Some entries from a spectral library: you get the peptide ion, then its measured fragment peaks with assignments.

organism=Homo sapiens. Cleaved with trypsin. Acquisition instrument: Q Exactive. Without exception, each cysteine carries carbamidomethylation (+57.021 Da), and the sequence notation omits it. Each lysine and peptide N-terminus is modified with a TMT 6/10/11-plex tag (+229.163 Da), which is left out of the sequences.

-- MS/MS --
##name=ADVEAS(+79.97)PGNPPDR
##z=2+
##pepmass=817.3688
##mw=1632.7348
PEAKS
110.071 [16]
112.087 [13] [immonium R-NH3]
115.086 [8]
116.070 [11]
136.061 [7]
152.056 [12]
157.108 [6] [y1-H2O]
158.092 [9] [y1-NH3]
167.081 [17]
171.058 [25]
175.119 [86] [y1]
176.159 [16]
185.092 [9]
188.159 [21]
195.076 [10]
210.025 [24]
213.086 [11]
230.113 [7]
230.170 [100] [intact tag]
248.180 [9]
254.113 [6]
269.124 [6] [int(PGN)]
272.171 [7]
273.211 [12] [a1]
301.206 [18] [b1]
310.139 [11] [int(PPD)]
327.165 [18]
328.149 [9]
331.197 [8]
344.248 [11]
370.171 [12] [y3-NH3]
376.275 [16]
400.218 [8]
410.087 [9]
416.233 [86] [b2]
424.218 [26]
428.213 [7]
463.307 [11]
466.240 [9] [y4-H2O]
467.222 [34] [y4-NH3]
484.250 [35] [y4]
513.303 [11]
515.302 [17] [b3]
560.357 [10]
616.350 [12] [a4]
644.343 [39] [b4]
681.392 [19]
715.382 [14] [b5]
752.366 [30] [y7]
753.369 [33]
759.895 [8]
768.887 [35]
777.893 [21]
784.401 [28] [b6-H3PO4]
802.411 [9]
892.426 [9] [y9-H3PO4]
1052.516 [9] [b9-H3PO4]
1053.511 [14]
1071.531 [6]
1121.538 [15]
1236.560 [7]
1378.642 [14]
1379.639 [25]
1397.646 [7]
Confidence: fairly high, 90%

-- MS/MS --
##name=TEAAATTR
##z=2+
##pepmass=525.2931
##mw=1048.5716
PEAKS
110.071 [21]
112.087 [22] [immonium R-NH3]
115.087 [17]
116.070 [20]
141.102 [10]
144.076 [7]
158.092 [39] [y1-NH3]
173.092 [7] [int(AT)]
175.119 [100] [y1]
175.156 [8]
176.159 [16]
185.092 [9] [int(TT-H2O)]
188.160 [17]
197.092 [7]
199.107 [6]
201.087 [5] [int(EA)]
203.102 [9] [int(TT)]
226.118 [8]
230.170 [59] [intact tag]
241.129 [8]
256.129 [5]
257.124 [9]
259.140 [24] [y2-NH3]
272.123 [6] [int(EAA)]
276.166 [11] [y2]
287.191 [7]
288.202 [5]
298.151 [5]
302.134 [6]
303.223 [10] [a1]
326.134 [7]
331.217 [11] [b1]
342.177 [6]
355.160 [6]
360.187 [6] [y7^2]
377.214 [5] [y3]
426.198 [9]
432.266 [8] [a2]
459.275 [5]
460.260 [41] [b2]
503.274 [5]
503.305 [6] [a3]
516.289 [6] [prec-H2O^2]
519.288 [7] [y5]
531.297 [62] [b3]
558.309 [6]
574.340 [14] [a4]
590.326 [26] [y6]
602.334 [99] [b4]
645.375 [9] [a5]
673.371 [59] [b5]
719.368 [16] [y7]
730.392 [8]
746.421 [5] [a6]
756.409 [13] [b6-H2O]
774.420 [11] [b6]
776.388 [6]
820.418 [17]
847.427 [6]
848.423 [16]
856.414 [6]
874.429 [21]
891.453 [54]
892.451 [81]
Confidence: high, 99%

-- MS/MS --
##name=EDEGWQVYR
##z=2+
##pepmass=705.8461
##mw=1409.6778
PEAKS
110.071 [14]
112.087 [14] [immonium R-NH3]
115.086 [10]
116.070 [19]
120.081 [21]
132.081 [10]
136.075 [71] [immonium Y]
158.092 [34] [y1-NH3]
159.091 [86] [immonium W]
175.119 [100] [y1]
175.156 [7]
176.159 [10]
183.112 [11]
187.086 [14]
188.159 [27]
200.139 [8]
206.092 [25]
210.025 [21]
230.170 [97] [intact tag]
235.144 [11]
244.108 [17] [int(GW)]
245.076 [8] [int(DE)]
298.118 [8]
302.098 [10] [int(DEG)]
315.144 [13] [int(WQ)]
321.155 [29] [y2-NH3]
331.217 [24] [a1]
338.181 [21] [y2]
359.212 [25] [b1]
372.166 [19] [int(GWQ)]
376.274 [28]
402.253 [10]
409.697 [8]
420.224 [7] [y3-NH3]
437.250 [11] [y3]
474.238 [64] [b2]
488.178 [7] [int(DEGW)]
501.209 [6] [int(EGWQ)]
548.283 [7] [y4-NH3]
565.309 [7] [y4]
566.348 [12]
575.286 [11] [a3]
603.281 [36] [b3]
660.302 [100] [b4]
751.389 [8] [y5]
786.383 [6]
808.409 [42] [y6]
818.386 [55] [a5]
845.379 [15]
846.380 [57] [b5]
863.405 [21]
919.441 [8] [y7-H2O]
937.449 [63] [y7]
946.447 [21] [a6]
961.451 [13]
963.457 [8]
974.439 [61] [b6]
1035.455 [7] [y8-NH3]
1052.477 [23] [y8]
1073.510 [8] [b7]
1181.519 [8]
1235.526 [13]
1252.555 [39]
1253.552 [61]
Confidence: high, 99%

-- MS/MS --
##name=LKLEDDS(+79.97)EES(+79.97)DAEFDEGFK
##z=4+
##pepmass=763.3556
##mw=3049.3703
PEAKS
110.071 [6]
120.080 [100] [immonium F]
167.081 [10]
169.133 [6]
175.118 [8]
175.156 [6]
176.159 [12]
177.102 [6]
188.159 [10]
212.102 [8]
217.081 [7] [int(ED-CO)]
227.101 [6]
230.169 [75] [intact tag]
231.112 [9]
235.106 [6] [int(FD-CO)]
245.076 [10] [int(ED)]
248.180 [14]
249.122 [6]
263.101 [8] [int(FD)]
315.188 [6]
361.210 [8]
376.274 [96] [y1]
460.278 [10]
471.823 [15] [b4^2]
473.327 [50]
489.360 [7]
504.334 [15]
523.344 [18] [y2]
529.334 [28] [b5^2]
556.366 [10]
580.363 [69] [y3]
586.848 [12] [b6^2]
619.358 [7]
620.400 [11]
621.361 [18] [b7-H3PO4^2]
665.847 [7]
674.852 [18]
685.880 [17] [b8-H3PO4^2]
691.392 [9] [y4-H2O]
701.421 [13]
709.405 [11] [y4]
746.437 [10]
748.403 [8]
750.405 [8] [b9-H3PO4^2]
758.441 [8]
759.444 [8]
785.415 [8]
793.422 [6]
804.263 [13]
806.432 [6]
824.435 [14] [y5]
833.418 [6]
833.919 [7]
842.421 [25]
851.430 [9]
861.278 [22]
862.282 [23]
877.942 [7]
942.461 [8]
1030.416 [7]
1057.665 [6] [b5]
1614.007 [5]
1627.381 [6]
2063.355 [6]
Confidence: fairly high, 90%

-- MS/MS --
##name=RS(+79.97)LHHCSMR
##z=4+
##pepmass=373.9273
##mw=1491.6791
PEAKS
110.071 [100] [immonium H]
112.087 [6] [immonium R-NH3]
115.086 [4]
116.016 [3]
116.071 [3]
133.043 [4] [immonium C(cam)]
135.101 [2]
143.081 [4]
149.023 [2]
155.093 [2]
158.092 [4] [y1-NH3]
158.154 [4]
166.061 [2]
175.119 [16] [y1]
179.642 [2]
191.085 [3]
193.640 [6] [b1^2]
220.075 [2] [int(CS-CO)]
223.157 [6]
226.485 [4]
228.150 [7] [b2-H3PO4^2]
230.170 [5] [intact tag]
237.155 [3]
247.197 [2]
248.070 [2] [int(CS)]
263.141 [3]
270.695 [3]
272.172 [3]
277.139 [3] [b2^2]
279.700 [2]
284.692 [3] [b3-H3PO4^2]
285.010 [3]
286.010 [10]
287.007 [4]
288.007 [8]
289.132 [4] [y2-NH3]
304.020 [4]
306.018 [2]
306.160 [4] [y2]
339.224 [13]
339.717 [2]
344.250 [3]
345.645 [3] [y5^2]
348.229 [20]
353.222 [2] [b4-H3PO4^2]
356.071 [12]
358.068 [4]
362.227 [8]
369.246 [2]
379.112 [2] [int(CSM)]
386.271 [3] [b1]
388.213 [5]
393.192 [11] [y3]
416.759 [2]
430.757 [2]
455.294 [2] [b2-H3PO4]
456.278 [2]
523.355 [2]
536.197 [4] [y4-NH3]
551.352 [2]
553.223 [20] [y4]
568.378 [3] [b3-H3PO4]
586.392 [3]
690.282 [2] [y5]
Confidence: high, 99%

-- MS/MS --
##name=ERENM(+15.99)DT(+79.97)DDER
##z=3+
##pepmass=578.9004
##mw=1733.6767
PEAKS
110.071 [6]
112.087 [11] [immonium R-NH3]
115.087 [6]
116.070 [8]
154.061 [3]
157.108 [4] [y1-H2O]
158.092 [10] [y1-NH3]
172.071 [3]
175.119 [40] [y1]
199.071 [3]
226.118 [4]
227.102 [4]
229.129 [4]
230.170 [6] [intact tag]
252.098 [4]
258.160 [5] [b2^2]
269.124 [8]
279.682 [3]
286.150 [7] [y2-H2O]
287.135 [8] [y2-NH3]
288.142 [3]
304.161 [100] [y2]
308.684 [10]
314.098 [3]
331.218 [3] [a1]
344.202 [6]
350.179 [3]
357.192 [9]
359.212 [6] [b1]
365.705 [24]
373.183 [4]
376.240 [4]
379.703 [4] [b4^2]
407.224 [4]
419.188 [13] [y3]
429.735 [4]
442.743 [3]
451.730 [3]
470.293 [3]
473.292 [3]
478.735 [16]
498.288 [9] [b2-NH3]
520.254 [5]
524.907 [5]
530.912 [3]
534.215 [5] [y4]
541.775 [3]
560.195 [3]
586.774 [3]
599.289 [4]
599.335 [4]
617.252 [8] [y5-H3PO4]
627.329 [14] [b3-NH3]
635.281 [21]
644.286 [9]
644.356 [3] [b3]
708.796 [4]
713.377 [3]
732.279 [8] [y6-H3PO4]
741.373 [11] [b4-NH3]
824.410 [3]
998.399 [3]
1111.427 [3]
1112.426 [6]
Confidence: high, 99%